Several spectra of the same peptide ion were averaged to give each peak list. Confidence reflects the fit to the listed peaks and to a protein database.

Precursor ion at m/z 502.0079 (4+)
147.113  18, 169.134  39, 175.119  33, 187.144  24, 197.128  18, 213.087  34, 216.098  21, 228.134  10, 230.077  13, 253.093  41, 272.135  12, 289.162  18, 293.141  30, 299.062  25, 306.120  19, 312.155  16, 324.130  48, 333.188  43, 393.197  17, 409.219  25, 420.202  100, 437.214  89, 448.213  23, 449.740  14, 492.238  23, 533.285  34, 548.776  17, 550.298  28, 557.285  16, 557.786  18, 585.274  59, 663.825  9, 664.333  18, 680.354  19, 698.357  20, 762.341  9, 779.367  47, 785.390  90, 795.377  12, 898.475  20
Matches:
- HN(+0.98)AILNDLNTISIHDTGR: very high
Cleavages seen: 13 of 17; Order taken from the database: H1-N2, N6-D7, N9-T10, T16-G17
Identified fragments:
147.113  18 ?, 169.134  39 ?, 175.119  33 y1, 187.144  24 ?, 197.128  18 ?, 213.087  34 ?, 216.098  21 y4-NH3 2+, 228.134  10 int. LN, 230.077  13 int. ND, 253.093  41 b2, 272.135  12 ?, 289.162  18 ?, 293.141  30 y5 2+, 299.062  25 ?, 306.120  19 b3-H2O, 312.155  16 ?, 324.130  48 b3, 333.188  43 y3, 393.197  17 y7 2+, 409.219  25 a4, 420.202  100 ?, 437.214  89 b4, 448.213  23 y4, 449.740  14 y8 2+, 492.238  23 ?, 533.285  34 ?, 548.776  17 y10-NH3 2+, 550.298  28 b5, 557.285  16 y10 2+, 557.786  18 y10 2+ 13C, 585.274  59 y5, 663.825  9 ?, 664.333  18 ?, 680.354  19 ?, 698.357  20 y6, 762.341  9 b7-NH3, 779.367  47 b7, 785.390  90 y7, 795.377  12 ?, 898.475  20 y8

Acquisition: organism=Escherichia coli. Acquired with HCD fragmentation.